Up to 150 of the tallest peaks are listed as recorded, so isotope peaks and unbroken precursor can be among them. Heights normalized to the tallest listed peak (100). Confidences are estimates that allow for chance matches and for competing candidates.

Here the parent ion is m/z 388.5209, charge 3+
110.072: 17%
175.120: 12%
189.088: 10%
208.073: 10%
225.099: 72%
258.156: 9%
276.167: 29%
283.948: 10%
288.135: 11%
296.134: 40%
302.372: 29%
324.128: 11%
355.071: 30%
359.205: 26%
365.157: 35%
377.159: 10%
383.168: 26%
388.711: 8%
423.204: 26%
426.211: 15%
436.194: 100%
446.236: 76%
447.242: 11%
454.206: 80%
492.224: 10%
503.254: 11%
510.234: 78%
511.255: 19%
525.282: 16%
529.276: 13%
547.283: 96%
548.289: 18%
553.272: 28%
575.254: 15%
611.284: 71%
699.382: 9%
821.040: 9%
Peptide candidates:
1. SHASAVTSM(ox)TR, almost certain, 99%
Chemical formula: C45H78N16O18S
Calculated monoisotopic mass: 1162.5401 Da
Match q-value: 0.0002
Identified fragments: 110.072 -> imm. H | 175.120 -> y1 | 189.088 -> TS internal | 225.099 -> b2 | 258.156 -> y2-H2O | 276.167 -> y2 | 296.134 -> b3 | 359.205 -> y3-CH4SO | 365.157 -> b4-H2O | 383.168 -> b4 | 423.204 -> y3 | 426.211 -> a5 | 436.194 -> b5-H2O | 446.236 -> y4-CH4SO | 447.242 -> y4-CH4SO 13C | 454.206 -> b5 | 492.224 -> y4-H2O | 510.234 -> y4 | 525.282 -> a6 | 547.283 -> y5-CH4SO | 548.289 -> y5-CH4SO 13C | 553.272 -> b6 | 611.284 -> y5

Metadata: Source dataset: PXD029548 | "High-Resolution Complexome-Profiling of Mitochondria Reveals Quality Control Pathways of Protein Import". The specimen is from Saccharomyces cerevisiae. Mitochondria (1 mg) isolated by differential centrifugation, solubilised in 1% digitonin, separated by blue native gradient PAGE, cryo-sliced (300 µm); slices digested and analysed by LC-MS/MS on an Orbitrap Exploris 480. Experimental condition: material: isolated mitochondria; extract: digitonin-solubilised protein complexes, blue native gel slice; fraction: gel slice 113. For digestion, trypsin was used. Spectrometer: Orbitrap Exploris 480.